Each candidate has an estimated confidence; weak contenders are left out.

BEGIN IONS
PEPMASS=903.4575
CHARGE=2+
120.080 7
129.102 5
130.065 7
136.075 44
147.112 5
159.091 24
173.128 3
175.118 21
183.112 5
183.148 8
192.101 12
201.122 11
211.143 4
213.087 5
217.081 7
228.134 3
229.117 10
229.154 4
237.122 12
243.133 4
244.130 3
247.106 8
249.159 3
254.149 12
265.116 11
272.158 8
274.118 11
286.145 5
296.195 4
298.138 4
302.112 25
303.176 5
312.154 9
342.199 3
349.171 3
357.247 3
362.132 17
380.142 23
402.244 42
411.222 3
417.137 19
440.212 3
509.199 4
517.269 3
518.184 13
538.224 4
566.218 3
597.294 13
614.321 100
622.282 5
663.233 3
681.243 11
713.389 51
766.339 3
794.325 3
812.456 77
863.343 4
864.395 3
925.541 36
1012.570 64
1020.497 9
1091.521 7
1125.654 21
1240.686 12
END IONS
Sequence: YTDWDLSIVVPDVQR
P(correct): 99%
Chemical formula: C82H124N20O26
Theoretical neutral mass: 1804.8996 Da
Precursor mass error: +0.5 ppm
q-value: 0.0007
Assigned peaks: [(136.075, "imm(Y)"), (159.091, "imm(W)"), (173.128, "internal-LS-CO"), (175.118, "y1"), (183.112, "internal-LS-H2O"), (201.122, "internal-LS"), (213.087, "internal-PD"), (217.081, "internal-TD"), (228.134, "internal-VQ"), (229.117, "internal-DL"), (237.122, "a2"), (247.106, "b2-H2O"), (265.116, "b2"), (274.118, "internal-DW-CO"), (286.145, "y2-NH3"), (296.195, "internal-VVP"), (302.112, "internal-DW"), (303.176, "y2"), (312.154, "internal-VPD"), (362.132, "b3-H2O"), (380.142, "b3"), (402.244, "y3"), (411.222, "internal-VVPD"), (417.137, "internal-DWD"), (440.212, "internal-PDVQ"), (517.269, "y4"), (518.184, "internal-TDWD"), (538.224, "a4"), (566.218, "b4"), (597.294, "y5-NH3"), (614.321, "y5"), (663.233, "b5-H2O"), (681.243, "b5"), (713.389, "y6"), (766.339, "a6"), (794.325, "b6"), (812.456, "y7"), (863.343, "b7-H2O"), (925.541, "y8"), (1012.570, "y9"), (1125.654, "y10"), (1240.686, "y11")]

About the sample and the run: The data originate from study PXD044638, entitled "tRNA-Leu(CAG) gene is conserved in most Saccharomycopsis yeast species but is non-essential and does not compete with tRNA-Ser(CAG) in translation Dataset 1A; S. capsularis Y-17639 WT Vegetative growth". Species sampled: Saccharomycopsis capsularis. The study tests whether the conserved tRNA-Leu(CAG) gene in Saccharomycopsis yeasts leads to leucine translation of CUG codons, which are normally read as serine. This dataset holds proteomics of wild-type S. capsularis grown vegetatively on YPD agar, measured as whole cell lysates or pseudo-fractions. The sample: strain: NRRL Y-17639; genotype: wild type; material: cells; medium: YPD agar; time: vegetative growth, 3 days. Proteins were proteolysed with trypsin. Measured on Q Exactive. The peak lists were processed by MaxQuant, which moves fragments of known charge to their 1+ m/z.